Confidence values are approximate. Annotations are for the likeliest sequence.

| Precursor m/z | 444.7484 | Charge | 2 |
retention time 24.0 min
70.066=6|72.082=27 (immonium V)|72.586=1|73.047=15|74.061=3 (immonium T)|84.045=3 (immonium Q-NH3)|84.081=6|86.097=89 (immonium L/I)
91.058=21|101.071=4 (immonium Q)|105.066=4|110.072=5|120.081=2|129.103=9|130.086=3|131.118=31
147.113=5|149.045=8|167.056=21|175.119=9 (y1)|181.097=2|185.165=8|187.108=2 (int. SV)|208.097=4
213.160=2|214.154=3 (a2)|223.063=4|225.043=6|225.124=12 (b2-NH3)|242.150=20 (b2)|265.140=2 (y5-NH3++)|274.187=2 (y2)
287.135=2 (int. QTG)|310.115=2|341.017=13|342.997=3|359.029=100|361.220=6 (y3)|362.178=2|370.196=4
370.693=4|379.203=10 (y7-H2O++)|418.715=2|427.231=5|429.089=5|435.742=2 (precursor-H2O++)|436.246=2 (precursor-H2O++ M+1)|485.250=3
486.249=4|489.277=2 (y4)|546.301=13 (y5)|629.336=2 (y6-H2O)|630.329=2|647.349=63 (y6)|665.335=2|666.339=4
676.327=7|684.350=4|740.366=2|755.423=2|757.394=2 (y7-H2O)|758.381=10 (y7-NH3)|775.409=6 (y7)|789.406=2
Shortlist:
- LQTGQSVR - 99%
Modifications: none; Chemical formula: C36H65N13O13; Precursor error: -0.3 ppm; Intensity explained: 47%; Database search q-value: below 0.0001

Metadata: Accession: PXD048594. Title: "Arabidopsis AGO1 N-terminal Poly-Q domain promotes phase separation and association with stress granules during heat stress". Source species: Arabidopsis thaliana. Sample conditions: material: seedlings, GFP immunoprecipitate. Proteins were proteolysed with trypsin. Instrument | Q Exactive Plus.